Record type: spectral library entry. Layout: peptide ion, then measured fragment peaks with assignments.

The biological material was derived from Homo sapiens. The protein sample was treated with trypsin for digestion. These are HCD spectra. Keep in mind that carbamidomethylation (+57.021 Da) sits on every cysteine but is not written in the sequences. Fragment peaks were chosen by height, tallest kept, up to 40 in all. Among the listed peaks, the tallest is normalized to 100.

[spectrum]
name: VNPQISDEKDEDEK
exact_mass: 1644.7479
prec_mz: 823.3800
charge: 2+
# Mass,abundance,Annotation
717.326,100,y12^2+ isotope
716.825,95,y12^2+
226.119,46,int(PQ)
1094.454,31,y9
276.155,22,y2
1207.533,21,y10
774.843,20,
214.119,19,b2
1208.518,15,
137.116,13,
1433.634,12,y12 isotope
765.840,12,
339.203,11,int(PQI)
1432.640,11,y12
102.055,10,immonium E
129.102,10,y1-18
198.124,10,int(PQ-28)
773.840,10,y13^2+
147.113,9,y1
258.145,9,y2-18
1157.485,9,
240.134,9,
248.147,9,
814.862,5,precursor-17^2+
699.300,5,
635.247,5,y5
115.087,5,
266.158,5,
197.092,4,b2-17
520.223,4,y4
707.820,4,y12-18^2+
422.203,4,b4-17
708.813,4,
523.188,4,
130.086,4,y1-17
175.119,4,
763.341,4,y6
1041.386,4,
1336.566,4,
1093.453,4,
Certainty: secure, 99%